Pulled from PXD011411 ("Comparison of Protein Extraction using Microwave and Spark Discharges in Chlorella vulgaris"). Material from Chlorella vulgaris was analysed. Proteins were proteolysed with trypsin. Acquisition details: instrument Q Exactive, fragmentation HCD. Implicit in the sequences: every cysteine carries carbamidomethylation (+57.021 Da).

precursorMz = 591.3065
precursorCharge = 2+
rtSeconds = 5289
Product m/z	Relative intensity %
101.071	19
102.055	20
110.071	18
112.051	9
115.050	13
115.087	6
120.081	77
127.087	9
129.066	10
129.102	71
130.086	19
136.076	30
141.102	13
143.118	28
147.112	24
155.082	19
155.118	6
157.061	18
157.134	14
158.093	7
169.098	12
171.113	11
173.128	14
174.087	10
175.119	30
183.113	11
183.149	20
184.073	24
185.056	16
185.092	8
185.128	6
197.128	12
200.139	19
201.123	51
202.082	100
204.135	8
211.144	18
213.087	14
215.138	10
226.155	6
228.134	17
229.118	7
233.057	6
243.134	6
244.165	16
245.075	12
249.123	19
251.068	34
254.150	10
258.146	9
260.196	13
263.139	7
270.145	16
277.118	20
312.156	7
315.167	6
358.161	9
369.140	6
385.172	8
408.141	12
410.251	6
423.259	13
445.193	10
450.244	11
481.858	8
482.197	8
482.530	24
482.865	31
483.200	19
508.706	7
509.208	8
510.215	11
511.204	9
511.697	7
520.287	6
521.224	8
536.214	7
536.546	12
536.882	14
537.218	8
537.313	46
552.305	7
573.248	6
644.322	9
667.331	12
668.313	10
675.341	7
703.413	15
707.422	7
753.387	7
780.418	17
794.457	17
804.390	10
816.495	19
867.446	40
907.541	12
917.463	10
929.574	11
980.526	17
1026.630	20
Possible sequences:
1) SNISLDEYLK (0.99)
Modified residues: none
Chemical formula: C52H84N12O19
Monoisotopic mass: 1180.5976 Da
Intensity explained: 30%
Cleavages seen: 8 of 9
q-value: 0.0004
Protein match: Carbamoyl phosphate synthase small chain, chloroplastic (D9Q98_003441, A0A9D4TST4)
Taxon: Chlorella vulgaris
Measured neutral mass: 1180.598 Da
Stretches of unproven order: S1-N2
What each peak is: 202.082 -> b2, 129.102 -> y1-H2O, 867.446 -> y7, 136.076 -> immonium Y, 147.112 -> y1, 184.073 -> b2-H2O, 102.055 -> immonium E, 130.086 -> y1-NH3, 780.418 -> y6, 980.526 -> y8, 185.056 -> b2-NH3, 260.196 -> y2, 423.259 -> y3, 408.141 -> int DEY, 667.331 -> y5, 174.087 -> a2, 445.193 -> int SLDE, 358.161 -> int LDE, 521.224 -> int LDEY, 385.172 -> b4-NH3, 552.305 -> y4, 315.167 -> b3